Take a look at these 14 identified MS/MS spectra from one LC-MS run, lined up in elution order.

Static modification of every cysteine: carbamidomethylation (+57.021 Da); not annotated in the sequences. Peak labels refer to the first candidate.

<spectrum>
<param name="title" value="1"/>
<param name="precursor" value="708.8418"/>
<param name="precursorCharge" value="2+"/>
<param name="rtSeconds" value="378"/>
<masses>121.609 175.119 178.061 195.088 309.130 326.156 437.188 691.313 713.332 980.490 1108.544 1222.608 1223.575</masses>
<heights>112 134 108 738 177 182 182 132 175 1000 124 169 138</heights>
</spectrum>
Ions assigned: y1 at 175.119, y6 at 713.332, y9 at 980.490, y10 at 1108.544, b2 at 195.088, b3 at 309.130, b4 at 437.188
Top candidate: GHNQPAVHQGTDR [90%]
Elemental formula: C57H89N23O20
Error: +2.6 ppm
Intensity explained: 75%
Bonds covered: 5 of 12

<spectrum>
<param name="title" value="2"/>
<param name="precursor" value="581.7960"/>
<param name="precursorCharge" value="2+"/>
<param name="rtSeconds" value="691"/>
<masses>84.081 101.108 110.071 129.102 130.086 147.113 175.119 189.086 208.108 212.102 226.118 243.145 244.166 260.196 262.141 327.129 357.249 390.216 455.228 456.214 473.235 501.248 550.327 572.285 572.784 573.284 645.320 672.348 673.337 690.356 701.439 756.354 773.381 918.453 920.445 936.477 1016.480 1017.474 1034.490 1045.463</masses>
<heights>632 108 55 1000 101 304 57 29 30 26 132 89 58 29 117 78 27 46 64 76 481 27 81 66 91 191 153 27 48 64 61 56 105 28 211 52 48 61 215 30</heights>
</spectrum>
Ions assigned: y1 at 147.113, y2 at 262.141, y4 at 473.235, y6 at 645.320, y7 at 773.381, y8 at 920.445, y9 at 1034.490, b2 at 243.145, b3 at 390.216, b6 at 690.356, b9 at 1016.480, y1-H2O at 129.102, y1-NH3 at 130.086, y4-H2O at 455.228, y4-NH3 at 456.214, y7-NH3 at 756.354, y9-NH3 at 1017.474, b2-NH3 at 226.118, b4-NH3 at 501.248, b5-NH3 at 572.285, b6-H2O at 672.348, b6-NH3 at 673.337, a1 at 101.108, p-NH3 2+ at 573.284, internal PN at 212.102, internal PND at 327.129, imm. K-NH3 at 84.081
Top candidate: KNFQATPNDK [99%]
Elemental formula: C50H79N15O17
Error: -0.3 ppm
Intensity explained: 88%
Bonds covered: 7 of 9
Protein's organism: Nasonia vitripennis

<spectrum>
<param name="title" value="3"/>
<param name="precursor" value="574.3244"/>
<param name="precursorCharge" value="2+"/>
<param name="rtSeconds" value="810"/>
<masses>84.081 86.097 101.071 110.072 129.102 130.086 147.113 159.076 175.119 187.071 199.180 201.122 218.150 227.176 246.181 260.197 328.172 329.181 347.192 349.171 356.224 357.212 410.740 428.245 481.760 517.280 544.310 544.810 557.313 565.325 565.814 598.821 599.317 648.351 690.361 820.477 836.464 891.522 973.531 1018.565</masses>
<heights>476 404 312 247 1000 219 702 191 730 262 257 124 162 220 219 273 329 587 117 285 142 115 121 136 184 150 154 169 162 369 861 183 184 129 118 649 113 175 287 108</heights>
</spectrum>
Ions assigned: y1 at 175.119, y7 at 820.477, y7 2+ at 410.740, b3 at 328.172, b8 at 836.464, b9 at 973.531, b6-H2O at 648.351, p-H2O 2+ at 565.325, p-NH3 2+ at 565.814, imm. L/I at 86.097, imm. Q at 101.071, imm. H at 110.072
Top candidate: NGRPIQIGHR [90%]
Elemental formula: C48H82N20O13
Error: -2.4 ppm
Intensity explained: 39%
Bonds covered: 3 of 9

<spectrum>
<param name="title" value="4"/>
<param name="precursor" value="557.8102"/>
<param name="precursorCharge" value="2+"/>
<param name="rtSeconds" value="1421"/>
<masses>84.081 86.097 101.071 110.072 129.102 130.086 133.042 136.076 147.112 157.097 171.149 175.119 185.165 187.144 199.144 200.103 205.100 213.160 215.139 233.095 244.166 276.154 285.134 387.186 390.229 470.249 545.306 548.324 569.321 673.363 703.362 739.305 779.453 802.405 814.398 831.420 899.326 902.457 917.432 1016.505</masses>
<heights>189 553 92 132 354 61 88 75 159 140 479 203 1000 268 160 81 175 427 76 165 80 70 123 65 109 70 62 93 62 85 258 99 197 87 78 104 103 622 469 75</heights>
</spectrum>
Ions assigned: y1 at 147.112, y2 at 276.154, y6 at 703.362, y7 at 831.420, y8 at 902.457, b2 at 213.160, y1-H2O at 129.102, y1-NH3 at 130.086, y3-H2O at 387.186, y7-NH3 at 814.398, a2 at 185.165, internal AQ at 200.103, imm. K-NH3 at 84.081, imm. L/I at 86.097, imm. Q at 101.071
Top candidate: VIAQGQIEEK [99%]
Elemental formula: C48H83N13O17
Error: +2.6 ppm
Intensity explained: 53%
Bonds covered: 5 of 9
Protein's organism: Nasonia vitripennis
Looks chimeric with: VVDEQQIER/2 at m/z 558.29, with y1 at 175.119, b2 at 199.144, y4 at 545.306, y5 at 673.363, y6 at 802.405, y7 at 917.432, y8 at 1016.505

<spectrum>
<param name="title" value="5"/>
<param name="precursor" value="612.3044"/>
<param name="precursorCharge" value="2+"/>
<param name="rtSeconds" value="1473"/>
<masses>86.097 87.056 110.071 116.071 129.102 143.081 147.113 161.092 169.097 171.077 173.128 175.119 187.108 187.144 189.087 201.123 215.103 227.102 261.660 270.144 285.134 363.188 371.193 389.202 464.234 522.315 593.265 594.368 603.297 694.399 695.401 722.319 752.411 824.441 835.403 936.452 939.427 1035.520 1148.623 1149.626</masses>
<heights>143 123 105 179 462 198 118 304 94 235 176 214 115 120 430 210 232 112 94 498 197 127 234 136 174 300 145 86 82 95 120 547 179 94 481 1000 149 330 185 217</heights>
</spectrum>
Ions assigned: y1 at 147.113, y3 at 363.188, y4 at 464.234, y6 at 722.319, y7 at 835.403, y8 at 936.452, y9 at 1035.520, b2 at 189.087, b4 at 389.202, y1-H2O at 129.102, b2-H2O at 171.077, b3-H2O at 270.144, b4-H2O at 371.193, a2 at 161.092, p-H2O 2+ at 603.297, internal TV-CO at 173.128, internal TV at 201.123, imm. L/I at 86.097
Top candidate: STVTIEETSEK [99%]
Elemental formula: C50H86N12O23
Error: +1.1 ppm
Intensity explained: 63%
Bonds covered: 7 of 10
Protein's organism: Nasonia vitripennis

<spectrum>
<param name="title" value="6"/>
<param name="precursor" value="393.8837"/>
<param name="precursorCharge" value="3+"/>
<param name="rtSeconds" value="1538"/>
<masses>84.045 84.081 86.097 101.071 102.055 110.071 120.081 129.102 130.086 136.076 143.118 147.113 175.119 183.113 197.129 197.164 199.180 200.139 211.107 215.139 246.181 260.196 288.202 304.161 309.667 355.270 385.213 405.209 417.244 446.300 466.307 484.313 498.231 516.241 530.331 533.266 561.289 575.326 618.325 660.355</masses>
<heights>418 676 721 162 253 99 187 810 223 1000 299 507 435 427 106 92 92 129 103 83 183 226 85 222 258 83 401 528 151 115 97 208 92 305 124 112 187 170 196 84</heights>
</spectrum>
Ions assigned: y1 at 175.119, y2 at 304.161, y3 at 405.209, y4 at 533.266, b3 at 355.270, b4 at 484.313, y4-NH3 at 516.241, imm. E-H2O at 84.045, imm. K-NH3 at 84.081, imm. L/I at 86.097, imm. Q at 101.071, imm. E at 102.055, imm. Y at 136.076
Top candidate: KLLEYQTER [99%]
Elemental formula: C52H86N14O17
Error: -0.2 ppm
Intensity explained: 48%
Bonds covered: 6 of 8

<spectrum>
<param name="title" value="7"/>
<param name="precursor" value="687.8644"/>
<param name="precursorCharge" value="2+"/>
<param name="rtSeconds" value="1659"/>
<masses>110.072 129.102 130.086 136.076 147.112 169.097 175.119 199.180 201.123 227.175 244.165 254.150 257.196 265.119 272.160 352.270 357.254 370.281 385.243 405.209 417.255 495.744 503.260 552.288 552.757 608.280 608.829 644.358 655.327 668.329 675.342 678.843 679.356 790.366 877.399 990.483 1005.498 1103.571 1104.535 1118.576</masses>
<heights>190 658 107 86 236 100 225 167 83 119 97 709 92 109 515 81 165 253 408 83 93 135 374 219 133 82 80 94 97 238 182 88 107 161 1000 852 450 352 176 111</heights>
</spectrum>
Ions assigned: y1 at 147.112, y3 at 417.255, y5 at 675.342, y6 at 790.366, y7 at 877.399, y8 at 990.483, y8 2+ at 495.744, y9 at 1103.571, y9 2+ at 552.288, y10 2+ at 608.829, b3 at 272.160, b4 at 385.243, y1-H2O at 129.102, y1-NH3 at 130.086, b3-H2O at 254.150, a3 at 244.165, p-NH3 2+ at 679.356, internal II-CO at 199.180, internal SI at 201.123, internal II at 227.175
Top candidate: ASIIISDEENRK [99%]
Elemental formula: C57H99N17O22
Error: -0.6 ppm
Intensity explained: 66%
Bonds covered: 8 of 11

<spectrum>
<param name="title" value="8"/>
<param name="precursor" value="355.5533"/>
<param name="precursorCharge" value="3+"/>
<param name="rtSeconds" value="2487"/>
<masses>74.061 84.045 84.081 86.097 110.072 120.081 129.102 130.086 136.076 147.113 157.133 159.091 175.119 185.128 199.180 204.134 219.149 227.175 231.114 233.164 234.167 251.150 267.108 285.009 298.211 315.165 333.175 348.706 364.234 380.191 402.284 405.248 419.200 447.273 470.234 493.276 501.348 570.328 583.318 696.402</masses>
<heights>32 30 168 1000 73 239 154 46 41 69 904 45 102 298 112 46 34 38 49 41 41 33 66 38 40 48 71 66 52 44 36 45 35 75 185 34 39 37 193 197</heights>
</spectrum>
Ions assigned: y1 at 147.113, y1 2+ at 74.061, y2 at 204.134, y3 at 333.175, y4 at 470.234, y5 at 583.318, y6 at 696.402, y6 2+ at 348.706, y7 2+ at 405.248, b2 at 185.128, y1-H2O at 129.102, y1-NH3 at 130.086, y3-H2O at 315.165, a2 at 157.133, internal LI-CO at 199.180, internal LI at 227.175, internal IH at 251.150, internal HE at 267.108, internal IAL at 298.211, internal IIH at 364.234, internal IHE at 380.191, internal IIHE at 493.276, imm. E-H2O at 84.045, imm. K-NH3 at 84.081, imm. L/I at 86.097, imm. H at 110.072
Top candidate: AIALIIHEGK [99%]
Elemental formula: C49H85N13O13
Error: -0.9 ppm
Intensity explained: 83%
Bonds covered: 8 of 9

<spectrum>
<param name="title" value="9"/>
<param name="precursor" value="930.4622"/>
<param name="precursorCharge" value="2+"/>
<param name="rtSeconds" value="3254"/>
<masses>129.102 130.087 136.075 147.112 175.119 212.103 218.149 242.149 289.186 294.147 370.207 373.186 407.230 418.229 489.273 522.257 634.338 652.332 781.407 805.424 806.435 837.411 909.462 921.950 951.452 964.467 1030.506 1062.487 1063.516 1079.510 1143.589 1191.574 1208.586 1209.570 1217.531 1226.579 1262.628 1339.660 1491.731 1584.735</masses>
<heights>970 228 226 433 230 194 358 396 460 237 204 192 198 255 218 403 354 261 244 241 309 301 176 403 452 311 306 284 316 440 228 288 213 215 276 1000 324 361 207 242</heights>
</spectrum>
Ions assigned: y1 at 147.112, y2 at 218.149, y3 at 289.186, y4 at 418.229, y6 at 652.332, y8 at 837.411, y9 at 951.452, y10 at 1079.510, y11 at 1226.579, y12 at 1339.660, y14 at 1584.735, b5 at 634.338, b6 at 781.407, b7 at 909.462, b10 at 1208.586, y1-H2O at 129.102, y1-NH3 at 130.087, y10-NH3 at 1062.487, b3-NH3 at 373.186, p-NH3 2+ at 921.950, imm. Y at 136.075
Top candidate: KFNMLFQNGQYAEAAK [99%]
Elemental formula: C84H126N22O24S
Error: +3.4 ppm
Intensity explained: 61%
Bonds covered: 11 of 15
Protein's organism: Nasonia vitripennis

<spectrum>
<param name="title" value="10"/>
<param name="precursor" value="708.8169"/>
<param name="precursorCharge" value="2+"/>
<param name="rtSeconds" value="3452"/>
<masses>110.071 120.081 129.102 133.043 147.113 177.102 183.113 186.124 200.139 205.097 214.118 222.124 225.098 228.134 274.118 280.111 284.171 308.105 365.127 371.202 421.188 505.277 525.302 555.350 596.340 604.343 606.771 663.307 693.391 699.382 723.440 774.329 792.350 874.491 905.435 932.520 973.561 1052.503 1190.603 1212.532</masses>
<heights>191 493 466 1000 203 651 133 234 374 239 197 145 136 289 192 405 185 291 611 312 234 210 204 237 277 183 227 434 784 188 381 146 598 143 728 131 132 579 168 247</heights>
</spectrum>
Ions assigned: y1 at 147.113, y2 at 284.171, y3 at 371.202, y5 at 663.307, y6 at 792.350, y7 at 905.435, y8 at 1052.503, y9 at 1212.532, y9 2+ at 606.771, b2 at 205.097, b3 at 365.127, y1-H2O at 129.102, a2 at 177.102, internal SH at 225.098, internal FC-CO at 280.111, internal FC at 308.105, internal CFL at 421.188, imm. H at 110.071, imm. F at 120.081, imm. C(cam) at 133.043
Top candidate: GFCFLEYESHK [99%]
Elemental formula: C65H89N15O19S
Error: +0.9 ppm
Intensity explained: 63%
Bonds covered: 8 of 10
Looks chimeric with: VVKDLPAPPPVNVA/2 at m/z 708.42, with b5 at 555.350, y6 at 596.340, y7 at 693.391, b7 at 723.440

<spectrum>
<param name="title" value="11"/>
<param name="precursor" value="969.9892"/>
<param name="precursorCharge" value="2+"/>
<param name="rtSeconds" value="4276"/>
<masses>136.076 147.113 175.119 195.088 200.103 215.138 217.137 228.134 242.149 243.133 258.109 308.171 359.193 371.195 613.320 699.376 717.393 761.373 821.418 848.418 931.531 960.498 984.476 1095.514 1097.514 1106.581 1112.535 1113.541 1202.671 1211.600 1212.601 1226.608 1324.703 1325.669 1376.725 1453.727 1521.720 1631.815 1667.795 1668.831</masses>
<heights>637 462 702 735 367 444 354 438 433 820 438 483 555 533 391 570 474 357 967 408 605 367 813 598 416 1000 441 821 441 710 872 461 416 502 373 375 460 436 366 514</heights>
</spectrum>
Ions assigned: y1 at 175.119, y6 at 699.376, y9 at 1113.541, y13 at 1631.815, b2 at 195.088, b3 at 308.171, imm. Y at 136.076
Top candidate: GHIYEILNNWPEQAVR [90%]
Elemental formula: C88H131N25O25
Error: -5.6 ppm
Intensity explained: 20%
Bonds covered: 5 of 15
Looks chimeric with: LELQELVQYPVEHPDK/2 at m/z 969.01, with y1 at 147.113, b2 at 243.133, y3 at 359.193, b5 at 613.320, y7 at 821.418, y8 at 984.476, y9 at 1112.535, y10 at 1211.600, y12 at 1453.727

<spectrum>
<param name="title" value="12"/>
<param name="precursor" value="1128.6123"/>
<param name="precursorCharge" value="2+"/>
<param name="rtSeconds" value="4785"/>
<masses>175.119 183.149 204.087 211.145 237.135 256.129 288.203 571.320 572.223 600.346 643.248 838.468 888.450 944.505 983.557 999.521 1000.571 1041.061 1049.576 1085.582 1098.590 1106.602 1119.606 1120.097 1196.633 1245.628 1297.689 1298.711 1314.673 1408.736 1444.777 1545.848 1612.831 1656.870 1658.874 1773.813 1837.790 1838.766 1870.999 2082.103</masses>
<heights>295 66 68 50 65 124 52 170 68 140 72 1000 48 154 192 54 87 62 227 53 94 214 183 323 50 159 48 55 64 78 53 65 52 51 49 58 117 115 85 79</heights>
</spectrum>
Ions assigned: y1 at 175.119, y2 at 288.203, y5 at 600.346, y8 at 1000.571, y14 2+ at 838.468, y16 2+ at 944.505, y18 2+ at 1049.576, b3 at 256.129, b15 at 1656.870, b19 at 2082.103, y12-NH3 at 1444.777, y18-NH3 2+ at 1041.061, p-H2O 2+ at 1119.606, p-NH3 2+ at 1120.097, internal PL-CO at 183.149, internal PL at 211.145
Top candidate: SAPLPDLTFTNVPFRPNTIR [90%]
Elemental formula: C103H162N28O29
Error: +1.7 ppm
Intensity explained: 58%
Bonds covered: 8 of 19
Protein's organism: Nasonia vitripennis

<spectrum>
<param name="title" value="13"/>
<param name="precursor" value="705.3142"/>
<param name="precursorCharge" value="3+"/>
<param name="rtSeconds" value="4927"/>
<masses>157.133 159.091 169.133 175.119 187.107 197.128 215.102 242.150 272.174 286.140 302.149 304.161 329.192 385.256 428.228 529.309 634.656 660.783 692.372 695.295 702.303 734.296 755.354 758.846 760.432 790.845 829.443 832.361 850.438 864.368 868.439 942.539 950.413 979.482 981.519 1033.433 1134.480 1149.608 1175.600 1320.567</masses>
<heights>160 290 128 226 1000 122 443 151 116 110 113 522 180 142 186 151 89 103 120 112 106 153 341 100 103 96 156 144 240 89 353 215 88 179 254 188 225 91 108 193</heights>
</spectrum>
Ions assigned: y1 at 175.119, y2 at 304.161, y5 at 695.295, y6 at 832.361, y8 at 1033.433, y9 at 1134.480, y10 at 1320.567, y10 2+ at 660.783, y11 2+ at 734.296, y12 2+ at 790.845, y13 2+ at 864.368, y15 2+ at 950.413, b2 at 215.102, b3 at 286.140, y11-CH4SO 2+ at 702.303, y12-CH4SO 2+ at 758.846, a2 at 187.107, imm. W at 159.091
Top candidate: DVATFLM(ox)WTSNHEFDER [99%]
Elemental formula: C93H132N24O31S
Error: -0.2 ppm
Intensity explained: 53%
Bonds covered: 12 of 16
Protein's organism: Nasonia vitripennis

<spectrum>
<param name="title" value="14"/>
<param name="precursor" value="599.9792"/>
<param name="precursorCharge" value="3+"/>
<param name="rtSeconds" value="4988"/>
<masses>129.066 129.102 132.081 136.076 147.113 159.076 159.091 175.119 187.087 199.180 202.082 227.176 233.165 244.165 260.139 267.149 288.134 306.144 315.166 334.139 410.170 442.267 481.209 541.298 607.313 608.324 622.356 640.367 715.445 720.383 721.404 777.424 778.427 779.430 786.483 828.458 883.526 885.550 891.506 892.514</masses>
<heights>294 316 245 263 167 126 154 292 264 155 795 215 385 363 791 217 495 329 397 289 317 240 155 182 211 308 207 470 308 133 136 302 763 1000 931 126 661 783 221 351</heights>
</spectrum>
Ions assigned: y1 at 147.113, y2 at 244.165, y8 at 883.526, y8 2+ at 442.267, b2 at 288.134, y1-H2O at 129.102, a2 at 260.139, internal FDA at 334.139, internal FFD at 410.170, internal FFDA at 481.209, internal PSIDK at 541.298, internal PSIDKV at 640.367, imm. W at 159.091
Top candidate: TWFFDAFPSIDKVPK [90%]
Elemental formula: C89H124N18O22
Error: +1.1 ppm
Intensity explained: 32%
Bonds covered: 4 of 14
Protein's organism: Nasonia vitripennis

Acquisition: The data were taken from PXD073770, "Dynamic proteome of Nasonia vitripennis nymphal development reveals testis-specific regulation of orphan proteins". The sample was sourced from Nasonia vitripennis. Digestion was done with trypsin. The instrument in this experiment was Q Exactive HF.